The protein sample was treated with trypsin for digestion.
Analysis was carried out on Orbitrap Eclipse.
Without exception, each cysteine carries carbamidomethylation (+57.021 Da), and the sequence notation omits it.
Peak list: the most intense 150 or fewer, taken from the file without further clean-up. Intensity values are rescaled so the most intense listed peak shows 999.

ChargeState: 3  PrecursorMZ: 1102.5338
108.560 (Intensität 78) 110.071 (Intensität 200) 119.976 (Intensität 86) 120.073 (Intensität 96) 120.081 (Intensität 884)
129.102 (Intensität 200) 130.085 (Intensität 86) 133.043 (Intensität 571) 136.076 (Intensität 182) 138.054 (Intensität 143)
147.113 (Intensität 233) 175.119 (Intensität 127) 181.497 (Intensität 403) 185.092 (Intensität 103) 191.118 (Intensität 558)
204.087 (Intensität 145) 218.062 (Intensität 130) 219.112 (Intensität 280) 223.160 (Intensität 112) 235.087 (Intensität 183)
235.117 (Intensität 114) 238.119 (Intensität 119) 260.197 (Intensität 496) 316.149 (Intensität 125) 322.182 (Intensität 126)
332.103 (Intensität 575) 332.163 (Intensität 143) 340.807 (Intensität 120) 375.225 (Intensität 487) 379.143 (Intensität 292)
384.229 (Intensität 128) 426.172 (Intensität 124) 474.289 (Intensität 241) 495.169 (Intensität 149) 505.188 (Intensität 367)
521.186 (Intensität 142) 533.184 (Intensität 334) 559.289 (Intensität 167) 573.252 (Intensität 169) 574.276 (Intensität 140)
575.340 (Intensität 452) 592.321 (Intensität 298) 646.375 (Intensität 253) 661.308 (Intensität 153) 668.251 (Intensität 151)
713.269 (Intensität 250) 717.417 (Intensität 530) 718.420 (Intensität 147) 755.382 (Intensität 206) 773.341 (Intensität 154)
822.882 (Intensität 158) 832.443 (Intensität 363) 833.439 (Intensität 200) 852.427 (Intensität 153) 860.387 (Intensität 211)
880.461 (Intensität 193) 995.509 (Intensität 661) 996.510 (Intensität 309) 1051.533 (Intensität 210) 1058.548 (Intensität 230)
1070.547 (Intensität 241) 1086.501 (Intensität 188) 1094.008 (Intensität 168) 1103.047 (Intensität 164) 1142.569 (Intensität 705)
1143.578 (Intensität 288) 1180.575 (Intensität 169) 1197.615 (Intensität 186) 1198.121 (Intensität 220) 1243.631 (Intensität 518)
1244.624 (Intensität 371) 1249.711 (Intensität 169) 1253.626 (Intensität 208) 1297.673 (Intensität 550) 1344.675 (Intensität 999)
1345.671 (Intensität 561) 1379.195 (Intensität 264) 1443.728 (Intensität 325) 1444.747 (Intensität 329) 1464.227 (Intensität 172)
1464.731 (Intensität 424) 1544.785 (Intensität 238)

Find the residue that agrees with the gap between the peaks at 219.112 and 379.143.
They sit 160.031 apart, and that matches cysteine (C) with carbamidomethylation (residue mass 160.031).

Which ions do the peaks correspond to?
147.113 → y1 +K
260.197 → y2 +I
375.225 → y3 +D
474.289 → y4 +V
575.340 → y5 +T
646.375 → y6 +A
717.417 → y7 +A
832.443 → y8 +D
995.509 → y9 +Y
1142.569 → y10 +F
1243.631 → y11 +T
1344.675 → y12 +T
1443.728 → y13 +V
1197.615 → y23++
1464.227 → y28++
219.112 → b2 +AF
379.143 → b3 +C
713.269 → b6 +GNY
129.102 → y1-H2O
130.085 → y1-NH3
533.184 → b5-NH3
191.118 → a2
235.117 → internal HP
316.149 → internal TVD
332.103 → internal CGN
495.169 → internal CGNY
559.289 → internal PTGGFV
110.071 → immonium H
120.081 → immonium F
133.043 → immonium C(cam)
136.076 → immonium Y
718.420 → y7 isotope
833.439 → y8 isotope
996.510 → y9 isotope
1143.578 → y10 isotope
1198.121 → y23++ isotope
1244.624 → y11 isotope
1345.671 → y12 isotope
1464.731 → y28++ isotope

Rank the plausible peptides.
* AFCGNYAQAALHPTGGFVVTTFYDAATVDIK - 99%